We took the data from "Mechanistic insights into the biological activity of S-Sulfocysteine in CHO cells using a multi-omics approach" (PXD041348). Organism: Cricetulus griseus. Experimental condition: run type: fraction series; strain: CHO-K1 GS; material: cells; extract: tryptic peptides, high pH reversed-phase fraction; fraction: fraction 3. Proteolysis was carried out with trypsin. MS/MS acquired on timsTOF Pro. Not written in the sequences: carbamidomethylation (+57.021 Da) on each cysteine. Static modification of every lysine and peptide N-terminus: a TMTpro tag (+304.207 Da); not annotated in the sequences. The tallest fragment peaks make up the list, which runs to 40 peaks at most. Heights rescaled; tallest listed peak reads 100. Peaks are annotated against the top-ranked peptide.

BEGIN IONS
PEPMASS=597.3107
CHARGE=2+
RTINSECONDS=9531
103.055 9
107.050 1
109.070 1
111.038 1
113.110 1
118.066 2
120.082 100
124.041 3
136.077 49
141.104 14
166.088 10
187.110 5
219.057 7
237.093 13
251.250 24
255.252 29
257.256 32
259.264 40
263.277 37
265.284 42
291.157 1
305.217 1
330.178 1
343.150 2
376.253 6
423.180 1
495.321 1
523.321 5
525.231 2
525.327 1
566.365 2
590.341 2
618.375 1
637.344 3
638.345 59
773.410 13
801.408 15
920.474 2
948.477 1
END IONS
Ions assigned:
m/z 120.082: immonium F
m/z 638.345: b3+
m/z 136.077: immonium Y
m/z 801.408: b4+
m/z 773.410: a4+
m/z 376.253: b1+
m/z 523.321: b2+
m/z 495.321: a2+
m/z 948.477: b5+
Peptide: AFDYFNL (0.85)
PTMs: only the fixed ones
Elemental formula: C52[13C]7H81N9[15N]2O15
Explained intensity: 46%
Bonds covered: 5 of 6
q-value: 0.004
From protein: Protein sel-1 homolog 1 (Sel1l, G3HA80)
Residues: 397-403
Protein's organism: Cricetulus griseus
Neutral mass: 1192.607 Da
Specificity: one end was not made by the enzyme